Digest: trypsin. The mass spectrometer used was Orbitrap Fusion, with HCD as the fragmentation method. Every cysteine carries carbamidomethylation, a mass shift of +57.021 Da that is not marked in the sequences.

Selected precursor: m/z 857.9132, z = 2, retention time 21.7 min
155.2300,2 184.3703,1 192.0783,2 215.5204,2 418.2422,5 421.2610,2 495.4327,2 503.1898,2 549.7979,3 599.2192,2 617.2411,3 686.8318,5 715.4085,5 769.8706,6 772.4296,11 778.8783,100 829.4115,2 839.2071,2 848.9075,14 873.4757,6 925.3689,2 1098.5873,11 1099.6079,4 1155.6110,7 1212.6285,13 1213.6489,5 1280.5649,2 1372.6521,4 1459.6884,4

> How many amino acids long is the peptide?
Residue count: 18.

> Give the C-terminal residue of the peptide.
R = arginine.

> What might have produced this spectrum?
GTPSCGGPQTGPTVTAAR, very strong, 99%

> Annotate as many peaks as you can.
778.8783 → y16²⁺
848.9075 → parent-H2O²⁺
1212.6285 → y13
772.4296 → y8
1098.5873 → y11
1155.6110 → y12
769.8706 → y16-H2O²⁺
873.4757 → y9
418.2422 → y4
715.4085 → y7
686.8318 → y14²⁺
1372.6521 → y14
1459.6884 → y15
549.7979 → y11²⁺
617.2411 → b7
1280.5649 → b14-NH3
599.2192 → b7-H2O
925.3689 → b10-H2O
503.1898 → b5

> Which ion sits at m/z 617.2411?
What appears at m/z 617.2411 is b7, namely the first 7 residues (GTPSCGG), charge 1+.

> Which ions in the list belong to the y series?
y4, y7, y8, y9, y11, y12, y13, y14, y15 and y16.

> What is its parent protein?
Uncharacterized protein (FEAC_02990, A0A0D8FYV4), residues 216 to 233; it is shared, with other genes numbering 1.